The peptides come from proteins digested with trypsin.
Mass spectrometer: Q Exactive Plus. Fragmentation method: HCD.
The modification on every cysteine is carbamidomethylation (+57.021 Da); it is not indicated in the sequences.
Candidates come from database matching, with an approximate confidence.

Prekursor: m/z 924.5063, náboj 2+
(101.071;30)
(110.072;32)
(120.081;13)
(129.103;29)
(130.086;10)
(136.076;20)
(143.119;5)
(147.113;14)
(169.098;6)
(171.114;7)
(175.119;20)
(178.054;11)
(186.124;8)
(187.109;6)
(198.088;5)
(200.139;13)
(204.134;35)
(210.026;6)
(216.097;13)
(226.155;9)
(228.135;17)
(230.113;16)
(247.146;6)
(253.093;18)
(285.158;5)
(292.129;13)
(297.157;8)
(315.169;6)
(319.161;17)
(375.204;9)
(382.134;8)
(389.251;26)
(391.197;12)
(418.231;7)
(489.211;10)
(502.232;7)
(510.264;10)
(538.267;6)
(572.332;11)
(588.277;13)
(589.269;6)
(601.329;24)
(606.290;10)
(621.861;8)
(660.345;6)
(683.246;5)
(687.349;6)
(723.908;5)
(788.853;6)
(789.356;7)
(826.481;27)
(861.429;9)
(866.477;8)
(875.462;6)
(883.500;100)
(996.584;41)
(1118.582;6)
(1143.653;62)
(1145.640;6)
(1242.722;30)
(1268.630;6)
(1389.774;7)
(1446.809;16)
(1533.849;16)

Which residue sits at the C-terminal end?
Arginine (R).

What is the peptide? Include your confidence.
VSQSGFVFIGPKPDTIR (99%)

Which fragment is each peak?
immonium Q at 101.07; immonium F at 120.08; internal-IG-CO at 143.12; b2-H2O at 169.10; internal-IG at 171.11; y1 at 175.12; b2 at 187.11; internal-SQ-H2O at 198.09; internal-SQ at 216.10; internal-PK at 226.16; internal-FV at 247.15; internal-SGF at 292.13; b3-H2O at 297.16; b3 at 315.17; y3 at 389.25; internal-SGFV at 391.20; y10 2+ at 572.33; b6-H2O at 588.28; b6-NH3 at 589.27; y5 at 601.33; b6 at 606.29; y11 2+ at 621.86; b7-H2O at 687.35; y13 2+ at 723.91; y7 at 826.48; y8-NH3 at 866.48; y8 at 883.50; y9 at 996.58; y10 at 1143.65; y11 at 1242.72; y12 at 1389.77; y13 at 1446.81; y14 at 1533.85

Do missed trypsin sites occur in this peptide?
No missed cleavages.

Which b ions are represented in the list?
b2, b3 and b6.

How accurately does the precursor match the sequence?
We calculate m/z 924.5043, so the error is +2.1 ppm.

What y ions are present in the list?
y1, y3, y5, y7, y8, y9, y10, y11, y12, y13 and y14.